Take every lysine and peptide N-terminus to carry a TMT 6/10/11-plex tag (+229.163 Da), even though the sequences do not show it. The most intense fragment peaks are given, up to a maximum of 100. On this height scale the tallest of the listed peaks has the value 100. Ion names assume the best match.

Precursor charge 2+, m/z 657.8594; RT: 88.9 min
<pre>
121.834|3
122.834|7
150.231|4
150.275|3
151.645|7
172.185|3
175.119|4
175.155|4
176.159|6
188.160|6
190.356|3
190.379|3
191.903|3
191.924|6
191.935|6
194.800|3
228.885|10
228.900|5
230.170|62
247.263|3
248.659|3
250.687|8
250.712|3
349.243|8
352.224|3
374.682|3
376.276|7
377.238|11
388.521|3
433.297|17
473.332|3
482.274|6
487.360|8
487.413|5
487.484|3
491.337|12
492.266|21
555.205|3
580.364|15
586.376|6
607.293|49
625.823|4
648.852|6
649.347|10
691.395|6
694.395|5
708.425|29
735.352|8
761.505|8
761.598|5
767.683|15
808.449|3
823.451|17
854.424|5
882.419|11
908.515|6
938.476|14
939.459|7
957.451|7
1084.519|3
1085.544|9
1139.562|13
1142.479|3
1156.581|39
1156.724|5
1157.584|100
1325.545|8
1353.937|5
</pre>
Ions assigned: 376.276 -> y(1); 433.297 -> y(2); 580.364 -> y(3); 708.425 -> y(4); 823.451 -> y(5); 938.476 -> y(6); 377.238 -> b(1); 492.266 -> b(2); 607.293 -> b(3); 735.352 -> b(4); 882.419 -> b(5); 691.395 -> y(4)-NH3; 349.243 -> a(1); 854.424 -> a(5); 648.852 -> precursor-H2O++; 649.347 -> precursor-NH3++; 230.170 -> tag ion
Plausible peptides:
1. FDDQFGK 99%
Modified residues: only the fixed ones | Elemental formula: C55[13C]8H93N11[15N]2O17 | Bond coverage: 6 of 6 | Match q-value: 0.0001 | Protein match: AEC family transporter (BWR10_03375, A0A2A5L8L3) | Residues: 30-36 | Species: Lacticaseibacillus rhamnosus | Neutral mass: 1313.704 Da | Stretches of unproven order: none

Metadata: Source species: Lacticaseibacillus rhamnosus. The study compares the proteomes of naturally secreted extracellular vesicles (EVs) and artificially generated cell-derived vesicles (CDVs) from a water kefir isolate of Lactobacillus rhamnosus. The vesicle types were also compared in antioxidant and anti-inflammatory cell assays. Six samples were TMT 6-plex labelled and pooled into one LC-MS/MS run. For digestion, trypsin was used. Fragmentation method: HCD.